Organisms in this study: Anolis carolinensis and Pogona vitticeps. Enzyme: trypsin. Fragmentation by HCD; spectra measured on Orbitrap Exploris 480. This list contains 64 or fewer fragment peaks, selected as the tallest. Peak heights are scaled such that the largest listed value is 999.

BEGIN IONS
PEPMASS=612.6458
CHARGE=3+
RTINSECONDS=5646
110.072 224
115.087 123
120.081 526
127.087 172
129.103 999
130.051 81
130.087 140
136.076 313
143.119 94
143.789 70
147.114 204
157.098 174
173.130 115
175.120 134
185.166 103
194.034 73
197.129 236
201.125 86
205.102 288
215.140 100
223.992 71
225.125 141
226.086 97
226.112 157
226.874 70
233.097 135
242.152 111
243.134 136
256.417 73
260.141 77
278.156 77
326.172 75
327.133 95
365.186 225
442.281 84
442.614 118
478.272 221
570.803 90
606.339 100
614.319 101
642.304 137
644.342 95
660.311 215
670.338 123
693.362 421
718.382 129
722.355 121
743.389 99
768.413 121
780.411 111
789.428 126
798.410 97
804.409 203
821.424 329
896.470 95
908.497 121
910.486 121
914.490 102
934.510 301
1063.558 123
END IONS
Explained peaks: y1 = 147.114, y2 = 278.156, y3 = 365.186, y4 = 478.272, y5 = 606.339, y6 = 693.362, y7 = 821.424, y8 = 934.510, y9 = 1063.558, b2 = 233.097, b6 = 660.311, y1-H2O = 129.103, y1-NH3 = 130.087, y7-NH3 = 804.409, y11-H2O²⁺ = 644.342, b6-H2O = 642.304, a2 = 205.102
Shortlist:
1) TMQGLEIELQSQLSMK (0.99)
PTMs: none | Error: -0.7 ppm | Explained intensity: 43% | Bonds covered: 11 of 15 | From protein: Keratin, type I cytoskeletal 19-like (LOC110074850, A0ABM5GRU0) | Residues whose order the peaks leave open: T1-M2, Q3-E6